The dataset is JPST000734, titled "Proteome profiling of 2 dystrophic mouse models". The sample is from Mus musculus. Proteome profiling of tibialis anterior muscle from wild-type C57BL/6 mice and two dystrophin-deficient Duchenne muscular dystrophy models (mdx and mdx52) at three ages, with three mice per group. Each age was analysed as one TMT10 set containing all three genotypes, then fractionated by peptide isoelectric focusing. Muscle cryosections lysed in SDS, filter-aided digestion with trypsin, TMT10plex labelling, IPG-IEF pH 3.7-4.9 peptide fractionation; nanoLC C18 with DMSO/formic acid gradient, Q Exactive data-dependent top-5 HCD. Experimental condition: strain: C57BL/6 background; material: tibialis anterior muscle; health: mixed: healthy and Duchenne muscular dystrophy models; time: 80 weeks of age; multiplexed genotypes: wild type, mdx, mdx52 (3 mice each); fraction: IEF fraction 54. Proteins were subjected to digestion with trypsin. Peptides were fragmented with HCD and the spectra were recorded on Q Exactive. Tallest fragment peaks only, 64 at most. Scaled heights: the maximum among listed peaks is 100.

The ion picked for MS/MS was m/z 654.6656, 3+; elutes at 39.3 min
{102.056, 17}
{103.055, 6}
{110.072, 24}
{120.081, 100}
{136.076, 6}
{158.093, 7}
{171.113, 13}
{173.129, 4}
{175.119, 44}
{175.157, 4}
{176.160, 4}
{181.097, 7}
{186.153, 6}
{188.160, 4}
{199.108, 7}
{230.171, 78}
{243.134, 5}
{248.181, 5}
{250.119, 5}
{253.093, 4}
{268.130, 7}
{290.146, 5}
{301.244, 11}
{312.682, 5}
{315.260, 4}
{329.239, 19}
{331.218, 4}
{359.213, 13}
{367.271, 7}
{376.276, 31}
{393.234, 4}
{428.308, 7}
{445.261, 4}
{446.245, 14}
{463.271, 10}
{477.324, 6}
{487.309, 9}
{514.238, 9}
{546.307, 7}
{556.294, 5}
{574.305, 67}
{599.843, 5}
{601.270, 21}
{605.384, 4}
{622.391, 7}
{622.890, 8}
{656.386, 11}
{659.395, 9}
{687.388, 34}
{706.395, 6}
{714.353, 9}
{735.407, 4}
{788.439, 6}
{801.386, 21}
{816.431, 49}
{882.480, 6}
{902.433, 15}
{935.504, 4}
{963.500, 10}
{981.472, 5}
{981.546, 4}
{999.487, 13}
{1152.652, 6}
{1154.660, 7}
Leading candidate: [+229.1629]-ESQLEFPTSLSSHDR
Estimated confidence: 99%
Alternatives: none close
Modifications: a TMT 6/10/11-plex tag on the N-terminus; Theoretical neutral mass: 1960.9693 Da; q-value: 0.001; Protein match: DNA-binding protein SMUBP-2 (Ighmbp2, P40694); Residues: 739-753; Residues whose order the peaks leave open: S12-H13
Fragment matches:
m/z 102.06: imm. E
m/z 110.07: imm. H
m/z 120.08: imm. F
m/z 158.09: y1-NH3
m/z 171.11: internal PT-CO
m/z 175.12: y1
m/z 181.10: internal PT-H2O
m/z 199.11: internal PT
m/z 230.17: cleaved tag
m/z 243.13: internal LE
m/z 253.09: internal HD
m/z 290.15: y2
m/z 331.22: a1
m/z 359.21: b1
m/z 446.25: b2
m/z 514.24: y4
m/z 546.31: a3
m/z 556.29: b3-H2O
m/z 574.31: b3
m/z 601.27: y5
m/z 659.40: a4
m/z 687.39: b4
m/z 714.35: y6
m/z 788.44: a5
m/z 801.39: y7
m/z 816.43: b5
m/z 902.43: y8
m/z 935.50: a6
m/z 963.50: b6
m/z 981.47: y9-H2O
m/z 999.49: y9